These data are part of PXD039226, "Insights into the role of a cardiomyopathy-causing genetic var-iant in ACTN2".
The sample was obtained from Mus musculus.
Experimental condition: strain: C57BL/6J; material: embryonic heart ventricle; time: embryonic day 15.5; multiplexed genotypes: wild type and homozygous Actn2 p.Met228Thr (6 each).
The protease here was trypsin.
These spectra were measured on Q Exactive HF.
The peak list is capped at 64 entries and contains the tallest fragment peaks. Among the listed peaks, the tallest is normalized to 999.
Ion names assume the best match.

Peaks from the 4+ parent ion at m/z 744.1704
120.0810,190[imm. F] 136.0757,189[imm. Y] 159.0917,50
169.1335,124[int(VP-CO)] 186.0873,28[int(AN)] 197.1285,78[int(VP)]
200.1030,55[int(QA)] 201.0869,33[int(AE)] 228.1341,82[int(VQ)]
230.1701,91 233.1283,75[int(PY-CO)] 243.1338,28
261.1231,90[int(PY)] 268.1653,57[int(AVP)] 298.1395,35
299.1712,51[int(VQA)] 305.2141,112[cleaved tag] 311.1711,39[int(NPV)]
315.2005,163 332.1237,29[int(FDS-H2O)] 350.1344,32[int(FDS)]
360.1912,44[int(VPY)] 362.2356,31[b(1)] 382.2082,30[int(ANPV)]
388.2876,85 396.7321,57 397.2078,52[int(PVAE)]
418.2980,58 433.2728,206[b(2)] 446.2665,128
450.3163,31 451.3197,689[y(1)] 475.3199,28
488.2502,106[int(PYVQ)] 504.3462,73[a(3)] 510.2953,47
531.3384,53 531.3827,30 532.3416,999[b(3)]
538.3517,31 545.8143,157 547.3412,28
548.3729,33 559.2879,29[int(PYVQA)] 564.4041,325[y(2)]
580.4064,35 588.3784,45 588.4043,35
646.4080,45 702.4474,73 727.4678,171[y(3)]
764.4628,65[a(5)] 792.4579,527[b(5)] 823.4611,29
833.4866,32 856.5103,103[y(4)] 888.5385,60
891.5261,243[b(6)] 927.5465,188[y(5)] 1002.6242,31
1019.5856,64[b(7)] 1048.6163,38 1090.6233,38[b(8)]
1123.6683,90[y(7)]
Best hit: [+304.2071]-GAVPYVQAFDSLLANPVAEYLK[+304.2071], 0.99
Modified residues: a TMTpro tag on the N-terminus and a TMTpro tag on K22
Chemical formula: C127[13C]14H219N27[15N]4O38
Monoisotopic mass: 2972.6508 Da
Matched intensity: 77%
Bonds covered: 13 of 21
Protein: Adenylyl cyclase-associated protein 1 (Cap1, P40124)
Organism: Mus musculus